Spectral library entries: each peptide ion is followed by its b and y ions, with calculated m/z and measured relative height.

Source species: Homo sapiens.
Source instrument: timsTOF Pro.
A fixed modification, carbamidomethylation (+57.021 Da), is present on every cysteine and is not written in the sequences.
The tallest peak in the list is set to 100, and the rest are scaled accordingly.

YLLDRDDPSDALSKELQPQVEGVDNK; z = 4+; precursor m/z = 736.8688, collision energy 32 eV
277.155 50 "b2" | 376.183 63 "y3" | 493.251 42 "y9^2" | 532.273 63 "y5" | 595.770 43 "b10^2"
631.288 76 "b11^2" | 661.315 100 "y6" | 661.367 76 "b5" | 760.384 47 "y7" | 785.907 75 "y14^2"
842.449 71 "y15^2" | 888.442 7 "y8" | 891.421 43 "b7" | 935.481 72 "y17^2" | 980.487 57 "b17^2"
985.495 60 "y9" | 988.473 40 "b8" | 1093.042 60 "b19^2" | 1142.576 56 "b20^2" | 1261.570 35 "b11"

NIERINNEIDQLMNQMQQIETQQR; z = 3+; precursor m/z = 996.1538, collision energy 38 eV
431.236 72 "y3" | 532.284 17 "y4" | 581.288 78 "y9^2" | 645.317 100 "y10^2" | 661.326 46 "y5"
670.334 84 "b11^2" | 726.876 93 "b12^2" | 774.410 82 "y6" | 824.401 71 "y13^2" | 902.469 29 "y7"
983.490 93 "b8" | 1002.485 14 "y16^2" | 1030.528 25 "y8" | 1096.575 28 "b9" | 1163.568 25 "b19^2"
1211.601 29 "b10" | 1228.089 57 "b20^2" | 1289.627 18 "y10" | 1583.785 25 "b13"

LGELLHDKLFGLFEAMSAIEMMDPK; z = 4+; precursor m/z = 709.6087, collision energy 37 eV
244.166 54 "y2" | 413.239 100 "b4" | 490.233 28 "y4" | 621.273 37 "y5" | 668.885 36 "b12^2"
742.419 62 "b13^2" | 750.316 69 "y6" | 750.333 27 "y13^2" | 778.409 43 "b7" | 806.940 55 "b14^2"
842.459 53 "b15^2" | 863.400 24 "y7" | 906.504 16 "b8" | 1019.588 26 "b9" | 1021.469 30 "y9"

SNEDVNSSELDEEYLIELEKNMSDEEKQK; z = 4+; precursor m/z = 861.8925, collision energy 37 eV
202.082 49 "b2" | 331.125 24 "b3" | 446.152 100 "b4" | 497.729 34 "y8^2" | 545.220 44 "b5"
618.798 33 "y10^2" | 659.263 33 "b6" | 661.352 40 "y5" | 739.861 37 "y12^2" | 746.295 12 "b7"
776.378 35 "y6" | 804.383 32 "y13^2" | 860.925 34 "y14^2" | 863.411 36 "y7" | 917.467 35 "y15^2"
962.370 29 "b9" | 994.451 46 "y8" | 998.998 58 "y16^2" | 1063.520 54 "y17^2" | 1108.494 10 "y9"
1128.041 55 "y18^2" | 1185.554 39 "y19^2" | 1190.481 21 "b11" | 1242.097 31 "y20^2" | 1306.618 26 "y21^2"
1393.650 24 "y23^2" | 1450.671 32 "y24^2" | 1607.758 22 "y13"

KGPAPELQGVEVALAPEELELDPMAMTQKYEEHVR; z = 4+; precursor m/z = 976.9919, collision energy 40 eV
354.214 80 "b4" | 439.740 69 "b9^2" | 489.274 64 "b10^2" | 540.289 63 "y4" | 553.796 53 "b11^2"
580.309 48 "b6" | 603.330 48 "b12^2" | 638.848 51 "b13^2" | 669.331 37 "y5" | 695.390 100 "b14^2"
730.909 47 "b15^2" | 810.387 28 "y13^2" | 821.452 35 "b8" | 843.957 29 "b17^2" | 878.473 21 "b9"
977.541 27 "b10" | 988.964 25 "y16^2" | 1045.506 33 "y17^2" | 1106.584 41 "b11" | 1110.027 64 "y18^2"
1189.596 33 "y9" | 1205.652 22 "b12" | 1223.075 93 "y20^2" | 1258.593 32 "y21^2" | 1276.690 23 "b13"
1315.135 30 "y22^2" | 1460.811 31 "b15"

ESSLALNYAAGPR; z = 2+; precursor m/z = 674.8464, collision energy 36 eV
217.082 84 "b2" | 329.193 55 "y3" | 417.198 65 "b4" | 471.267 99 "y5" | 488.235 53 "b5"
634.331 54 "y6" | 748.374 82 "y7" | 861.458 100 "y8" | 932.495 71 "y9"

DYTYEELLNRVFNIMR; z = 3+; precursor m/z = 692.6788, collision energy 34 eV
279.098 43 "b2" | 380.145 37 "b3" | 468.266 100 "y7^2" | 638.371 56 "y10^2" | 680.355 34 "y5"
702.893 91 "y11^2" | 767.414 91 "y12^2" | 779.423 62 "y6" | 848.946 52 "y13^2" | 899.469 93 "y14^2"

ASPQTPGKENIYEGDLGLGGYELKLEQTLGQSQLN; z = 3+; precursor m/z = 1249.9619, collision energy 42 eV
461.235 74 "y4" | 589.294 63 "y5" | 646.315 59 "y6" | 759.400 85 "y7" | 882.462 100 "y15^2"
935.963 86 "b18^2" | 939.484 85 "y17^2" | 964.473 68 "b19^2" | 988.506 90 "y9" | 992.984 81 "b20^2"
1380.690 64 "b26^2" | 1551.785 64 "b29^2"

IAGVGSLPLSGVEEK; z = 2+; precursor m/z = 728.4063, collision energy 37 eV
242.150 74 "b3" | 405.198 72 "y3" | 485.272 57 "b6" | 504.266 53 "y4" | 561.288 75 "y5"
648.320 45 "y6" | 858.457 100 "y8" | 971.541 31 "y9" | 1058.573 21 "y10" | 1115.594 34 "y11"